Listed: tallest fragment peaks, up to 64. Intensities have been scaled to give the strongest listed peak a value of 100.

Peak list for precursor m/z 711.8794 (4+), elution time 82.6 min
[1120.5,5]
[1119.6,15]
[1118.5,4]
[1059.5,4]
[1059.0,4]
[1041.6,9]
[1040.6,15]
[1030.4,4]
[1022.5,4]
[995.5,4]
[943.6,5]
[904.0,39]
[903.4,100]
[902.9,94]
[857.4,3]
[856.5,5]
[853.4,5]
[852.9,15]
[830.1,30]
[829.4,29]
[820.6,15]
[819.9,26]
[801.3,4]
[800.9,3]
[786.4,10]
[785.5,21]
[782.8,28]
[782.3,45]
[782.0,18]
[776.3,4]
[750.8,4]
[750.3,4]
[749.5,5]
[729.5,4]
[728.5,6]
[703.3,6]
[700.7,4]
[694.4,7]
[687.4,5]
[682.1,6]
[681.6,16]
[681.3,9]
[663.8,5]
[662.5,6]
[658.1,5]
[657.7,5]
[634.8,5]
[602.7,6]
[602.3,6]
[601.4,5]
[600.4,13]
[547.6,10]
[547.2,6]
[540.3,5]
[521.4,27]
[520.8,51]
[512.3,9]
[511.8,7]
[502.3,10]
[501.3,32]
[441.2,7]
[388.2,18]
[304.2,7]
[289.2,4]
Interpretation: (+304.21)-ALVLSN(+0.98)GHC(+57.02)LETGFPSAGQVIVNR (0.90)
Formula: C118[13C]7H203N33[15N]2O38S | Theoretical neutral mass: 2843.4925 Da | Share of listed intensity explained: 40% | Organism: Streptomyces formicae | Order not shown by the fragments: A1-T12, P15-S16, N23-R24
Labelled peaks:
289.2  y2+
388.2  y3+
501.3  y4+
600.4  y5+
728.5  y6+
785.5  y7+
856.5  y8+
1040.6  y10+
520.8  y10++
800.9  b12++
829.4  b13++
902.9  b14++
1030.4  b17++
1059.0  b18++
820.6  b13-H2O++
502.3  y4+ isotope
601.4  y5+ isotope
729.5  y6+ isotope
786.4  y7+ isotope
857.4  y8+ isotope
1041.6  y10+ isotope

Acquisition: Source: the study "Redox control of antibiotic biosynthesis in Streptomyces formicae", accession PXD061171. Sampled organism(s): Streptomyces formicae. Sample details: material: whole-cell biomass; medium: SFM agar; time: 5 days growth. Proteolytic enzyme: trypsin. How were the spectra acquired? On Orbitrap Eclipse, using CID. Fragments were measured at unit resolution, so match them within 0.5 m/z.